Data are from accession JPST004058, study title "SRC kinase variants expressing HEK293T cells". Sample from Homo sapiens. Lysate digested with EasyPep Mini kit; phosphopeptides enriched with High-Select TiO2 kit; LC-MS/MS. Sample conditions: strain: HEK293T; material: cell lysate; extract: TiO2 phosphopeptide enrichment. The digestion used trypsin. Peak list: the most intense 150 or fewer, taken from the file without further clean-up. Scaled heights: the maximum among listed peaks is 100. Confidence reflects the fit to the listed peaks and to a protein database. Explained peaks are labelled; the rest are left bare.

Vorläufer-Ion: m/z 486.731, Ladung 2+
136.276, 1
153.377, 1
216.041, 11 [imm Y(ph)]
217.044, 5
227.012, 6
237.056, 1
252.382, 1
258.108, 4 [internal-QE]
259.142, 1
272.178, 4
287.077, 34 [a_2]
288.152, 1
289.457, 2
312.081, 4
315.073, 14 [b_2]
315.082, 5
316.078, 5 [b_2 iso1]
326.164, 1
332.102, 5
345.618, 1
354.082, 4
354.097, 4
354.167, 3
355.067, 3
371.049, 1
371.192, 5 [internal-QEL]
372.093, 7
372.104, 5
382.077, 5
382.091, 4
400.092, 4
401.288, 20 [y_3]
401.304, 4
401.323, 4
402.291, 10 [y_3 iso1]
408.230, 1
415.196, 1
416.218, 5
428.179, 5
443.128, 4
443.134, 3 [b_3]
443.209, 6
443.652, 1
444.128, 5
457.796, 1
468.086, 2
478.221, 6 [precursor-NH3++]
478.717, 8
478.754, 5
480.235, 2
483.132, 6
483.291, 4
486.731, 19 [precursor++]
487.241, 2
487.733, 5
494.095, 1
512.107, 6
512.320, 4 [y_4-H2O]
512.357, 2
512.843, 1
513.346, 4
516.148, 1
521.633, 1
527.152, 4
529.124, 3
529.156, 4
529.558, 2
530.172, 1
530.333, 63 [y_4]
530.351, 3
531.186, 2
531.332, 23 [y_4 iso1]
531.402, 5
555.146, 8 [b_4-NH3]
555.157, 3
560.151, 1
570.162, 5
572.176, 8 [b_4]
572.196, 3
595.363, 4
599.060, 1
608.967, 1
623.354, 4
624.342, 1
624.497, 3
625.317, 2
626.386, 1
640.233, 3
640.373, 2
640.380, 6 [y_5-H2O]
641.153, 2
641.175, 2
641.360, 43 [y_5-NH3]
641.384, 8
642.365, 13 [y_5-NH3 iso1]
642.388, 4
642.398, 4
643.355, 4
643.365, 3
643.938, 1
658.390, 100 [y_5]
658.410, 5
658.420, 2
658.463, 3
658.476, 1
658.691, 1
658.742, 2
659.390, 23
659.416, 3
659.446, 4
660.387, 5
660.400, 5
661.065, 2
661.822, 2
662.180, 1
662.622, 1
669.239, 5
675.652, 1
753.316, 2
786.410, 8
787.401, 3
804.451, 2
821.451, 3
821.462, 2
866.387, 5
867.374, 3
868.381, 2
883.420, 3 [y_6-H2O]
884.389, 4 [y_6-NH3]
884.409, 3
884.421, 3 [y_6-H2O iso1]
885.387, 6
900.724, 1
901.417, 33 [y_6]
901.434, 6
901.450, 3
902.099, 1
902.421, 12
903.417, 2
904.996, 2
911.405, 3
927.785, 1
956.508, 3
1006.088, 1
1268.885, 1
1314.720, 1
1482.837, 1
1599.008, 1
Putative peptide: AY[+79.9663]QELLR
Confidence: near certain, 99%
Monoisotopic mass: 971.4477 Da
Share of listed intensity explained: 53%
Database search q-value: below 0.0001
Protein: Protein PALS1 (PALS1, Q8N3R9)
Species: Homo sapiens
Observed mass: 971.447 Da
Residues the ladder does not order: L5-R7